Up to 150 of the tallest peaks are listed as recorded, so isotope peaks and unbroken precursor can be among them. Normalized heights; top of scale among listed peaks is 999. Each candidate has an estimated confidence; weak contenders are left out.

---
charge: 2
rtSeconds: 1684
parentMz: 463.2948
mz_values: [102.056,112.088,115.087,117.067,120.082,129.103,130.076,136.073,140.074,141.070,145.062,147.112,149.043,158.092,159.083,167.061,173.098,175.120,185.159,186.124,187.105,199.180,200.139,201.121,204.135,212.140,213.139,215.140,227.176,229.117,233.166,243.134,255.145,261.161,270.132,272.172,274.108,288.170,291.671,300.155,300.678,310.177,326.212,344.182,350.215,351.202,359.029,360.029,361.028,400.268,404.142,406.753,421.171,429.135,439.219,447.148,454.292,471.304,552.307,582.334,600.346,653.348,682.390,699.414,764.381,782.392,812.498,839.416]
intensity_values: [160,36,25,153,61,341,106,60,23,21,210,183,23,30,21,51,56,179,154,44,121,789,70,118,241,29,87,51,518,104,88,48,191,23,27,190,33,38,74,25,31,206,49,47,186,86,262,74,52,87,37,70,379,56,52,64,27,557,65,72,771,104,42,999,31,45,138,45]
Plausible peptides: {"LLVEAKPR": "99%"}
Theoretical neutral mass: 924.5757 Da | Cleavages seen: 7 of 7 | Precursor neutral mass: 924.575 Da | Order taken from the database: none
Peak annotations:
mz,ion
102.056,imm(E)
112.088,imm(R-17)
158.092,y1-17
175.120,y1
199.180,a2
200.139,internal-AK
227.176,b2
229.117,internal-VE
255.145,y2-17
272.172,y2
291.671,y5-18^2
300.155,internal-VEA
300.678,y5^2
350.215,y6^2
400.268,y3
406.753,y7^2
454.292,prec-18^2
471.304,y4
582.334,y5-18
600.346,y5
682.390,y6-17
699.414,y6
812.498,y7

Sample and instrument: The biological source of the sample is Solanum tuberosum. The protease here was trypsin. MS instrument: Q Exactive.